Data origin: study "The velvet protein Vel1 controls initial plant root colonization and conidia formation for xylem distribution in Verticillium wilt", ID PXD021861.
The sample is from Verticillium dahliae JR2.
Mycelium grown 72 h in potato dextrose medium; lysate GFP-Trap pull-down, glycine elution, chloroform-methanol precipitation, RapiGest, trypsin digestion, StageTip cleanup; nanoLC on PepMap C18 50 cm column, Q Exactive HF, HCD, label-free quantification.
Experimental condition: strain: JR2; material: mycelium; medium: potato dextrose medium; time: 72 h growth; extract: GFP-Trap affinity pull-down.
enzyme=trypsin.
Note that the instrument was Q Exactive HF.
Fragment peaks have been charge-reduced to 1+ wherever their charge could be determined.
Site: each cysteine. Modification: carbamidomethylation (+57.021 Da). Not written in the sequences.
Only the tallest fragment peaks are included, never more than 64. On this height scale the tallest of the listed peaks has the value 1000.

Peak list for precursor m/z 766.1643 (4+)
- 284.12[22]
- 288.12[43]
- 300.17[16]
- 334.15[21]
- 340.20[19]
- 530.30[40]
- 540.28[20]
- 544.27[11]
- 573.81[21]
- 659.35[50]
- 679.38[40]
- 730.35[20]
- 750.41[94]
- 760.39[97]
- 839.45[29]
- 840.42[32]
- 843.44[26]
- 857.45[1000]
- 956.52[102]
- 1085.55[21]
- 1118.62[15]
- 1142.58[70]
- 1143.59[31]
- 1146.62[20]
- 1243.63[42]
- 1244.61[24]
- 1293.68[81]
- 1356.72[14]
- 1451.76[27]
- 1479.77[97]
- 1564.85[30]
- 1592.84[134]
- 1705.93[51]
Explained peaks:
284.12,internal PEG
288.12,internal TGE
300.17,internal WL
334.15,internal FW
340.20,internal PGGK
530.30,y4
540.28,b6
544.27,internal PEGLF
573.81,b12²⁺
659.35,y5
730.35,internal PEGLFW
750.41,b8
760.39,y6
839.45,y7-H2O
840.42,y7-NH3
857.45,y7
956.52,y8
1085.55,y9
1118.62,a12
1142.58,y10
1146.62,b12
1243.63,y11
1293.68,b13
1356.72,y12
1479.77,b14
1564.85,y14-H2O
1592.84,b15
1705.93,b16
Sequences that fit:
- APGGKEPLPEGLFWLLLTGEVPTEQQVR (prob. 99%)
Formula: C141H221N35O41
Theoretical neutral mass: 3060.6284 Da
Bonds covered: 15 of 27
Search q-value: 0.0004
From protein: Citrate synthase (BJF96_g5019, A0A2J8E507)
Organism: Verticillium dahliae
Observed mass: 3060.628 Da
Order not fixed by the main ion series: A1-E6, P7-L8, P9-L12, Q25-R28